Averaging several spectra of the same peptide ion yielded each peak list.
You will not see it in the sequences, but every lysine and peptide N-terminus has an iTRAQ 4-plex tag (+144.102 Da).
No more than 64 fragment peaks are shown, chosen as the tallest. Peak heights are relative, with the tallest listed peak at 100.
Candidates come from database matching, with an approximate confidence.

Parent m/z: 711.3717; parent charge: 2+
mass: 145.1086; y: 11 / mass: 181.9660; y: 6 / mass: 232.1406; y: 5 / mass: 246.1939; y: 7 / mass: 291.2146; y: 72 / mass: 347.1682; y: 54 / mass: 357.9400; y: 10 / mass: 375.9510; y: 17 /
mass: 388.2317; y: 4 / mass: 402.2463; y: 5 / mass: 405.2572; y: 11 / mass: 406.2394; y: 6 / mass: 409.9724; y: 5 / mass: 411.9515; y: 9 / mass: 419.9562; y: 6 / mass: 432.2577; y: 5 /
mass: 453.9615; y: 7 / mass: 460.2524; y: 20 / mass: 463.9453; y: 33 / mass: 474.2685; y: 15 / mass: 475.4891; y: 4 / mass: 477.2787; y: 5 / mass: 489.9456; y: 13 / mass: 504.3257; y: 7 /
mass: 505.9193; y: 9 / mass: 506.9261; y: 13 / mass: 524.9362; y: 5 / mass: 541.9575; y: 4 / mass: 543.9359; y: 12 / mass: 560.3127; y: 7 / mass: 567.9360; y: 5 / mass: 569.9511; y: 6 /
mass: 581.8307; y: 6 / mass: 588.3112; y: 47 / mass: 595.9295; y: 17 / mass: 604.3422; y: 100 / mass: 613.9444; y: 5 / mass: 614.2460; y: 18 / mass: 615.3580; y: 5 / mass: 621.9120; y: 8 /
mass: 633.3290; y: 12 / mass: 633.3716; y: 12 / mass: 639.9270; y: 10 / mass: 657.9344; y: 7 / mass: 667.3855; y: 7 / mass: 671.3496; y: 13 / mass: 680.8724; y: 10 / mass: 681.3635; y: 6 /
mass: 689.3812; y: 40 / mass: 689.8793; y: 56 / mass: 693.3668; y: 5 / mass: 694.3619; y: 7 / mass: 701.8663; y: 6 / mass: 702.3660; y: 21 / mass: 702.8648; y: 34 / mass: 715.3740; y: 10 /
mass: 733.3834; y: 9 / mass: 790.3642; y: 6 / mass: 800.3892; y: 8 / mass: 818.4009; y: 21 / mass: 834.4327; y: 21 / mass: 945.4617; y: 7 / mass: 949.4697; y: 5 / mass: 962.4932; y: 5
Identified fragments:
* 291.21 = y1 +K
* 406.24 = y2 +D
* 604.34 = y4 +PT
* 733.38 = y5 +E
* 834.43 = y6 +T
* 962.49 = y7 +Q
* 232.14 = b1 +S
* 347.17 = b2 +D
* 460.25 = b3 +I
* 588.31 = b4 +Q
* 818.40 = b6 +TE
* 388.23 = y2-H2O
* 715.37 = y5-H2O
* 945.46 = y7-NH3
* 671.35 = b5-H2O
* 800.39 = b6-H2O
* 432.26 = a3
* 560.31 = a4
* 702.37 = precursor-H2O²⁺
* 702.86 = precursor-NH3²⁺
* 145.11 = intact tag
Best match: SDIQTEPTDK
Confidence: 99%
PTMs: only the fixed ones | Share of listed intensity explained: 51% | Cleavages seen: 8 of 9 | Species: Plasmodium falciparum | Residues whose order the peaks leave open: P7-T8

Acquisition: The sample is from Plasmodium falciparum. Precursors were fragmented using HCD.